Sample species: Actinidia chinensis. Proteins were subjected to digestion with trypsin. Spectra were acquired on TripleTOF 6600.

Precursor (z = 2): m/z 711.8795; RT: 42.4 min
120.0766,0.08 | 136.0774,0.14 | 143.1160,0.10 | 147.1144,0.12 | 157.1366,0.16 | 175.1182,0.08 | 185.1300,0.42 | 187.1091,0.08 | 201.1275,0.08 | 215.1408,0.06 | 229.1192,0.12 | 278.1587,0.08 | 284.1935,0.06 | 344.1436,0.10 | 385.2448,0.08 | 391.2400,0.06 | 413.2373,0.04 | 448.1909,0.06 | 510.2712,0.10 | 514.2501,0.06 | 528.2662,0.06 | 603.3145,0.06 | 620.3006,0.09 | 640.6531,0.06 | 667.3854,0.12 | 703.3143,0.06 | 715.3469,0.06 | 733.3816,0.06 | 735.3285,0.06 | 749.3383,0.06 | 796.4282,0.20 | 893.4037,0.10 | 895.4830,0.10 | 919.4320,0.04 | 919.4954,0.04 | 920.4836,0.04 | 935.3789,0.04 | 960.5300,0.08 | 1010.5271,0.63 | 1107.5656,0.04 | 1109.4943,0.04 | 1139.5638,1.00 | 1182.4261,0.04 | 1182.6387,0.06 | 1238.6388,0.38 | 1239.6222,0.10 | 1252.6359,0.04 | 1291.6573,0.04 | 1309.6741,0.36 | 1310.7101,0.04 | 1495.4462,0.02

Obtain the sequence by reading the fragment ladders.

Precursor record: m/z 711.8795 | charge 2+ | neutral mass 1421.744 Da.

y series, C-terminal residue first, counted from water plus a proton (19.018):
y1 147.1144: +128.0966 = K
y2 278.1587: +131.0443 = M
y3 391.2400: +113.0813 = L/I
y5 667.3854: +276.1454 = possibly L/I + Y (order not shown)
y6 796.4282: +129.0428 = E
y7 895.4830: +99.0548 = V
y8 1010.5271: +115.0441 = D
y9 1139.5638: +129.0367 = E
y10 1238.6388: +99.0750 = V
y11 1309.6741: +71.0353 = A
Final y -> MH+: 113.08 = L/I

b series, read from the N-terminus, beginning at a proton (1.007):
b2 185.1300: +184.1227 = possibly A + L/I (order not shown)
b3 284.1935: +99.0635 = V
b4 413.2373: +129.0438 = E
b5 528.2662: +115.0289 = D
b(n) 919.4320: +391.1658 = a gap (residues unknown)

From b 919.4320, y 667.3854 and the neutral mass: 163.06 = Y
From b 919.4320, y 391.2400 and the neutral mass: 113.09 = L/I

The match is the peptide LAVEDVEYLLMK. Its calculated mass is 1421.748 Da. Note that the steps do not separate L from I.

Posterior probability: 0.99
Peak assignments: y9 = 1139.56; y8 = 1010.53; b2 = 185.13; y10 = 1238.64; y11 = 1309.67; y6 = 796.43; a2 = 157.14; Y immonium = 136.08; y1 = 147.11; VE internal = 229.12; y5 = 667.39; VED internal = 344.14; y7 = 895.48; y2 = 278.16; a4 = 385.24; b3 = 284.19; y3 = 391.24; b5 = 528.27; b8 = 919.43; b4 = 413.24; y11-H2O = 1291.66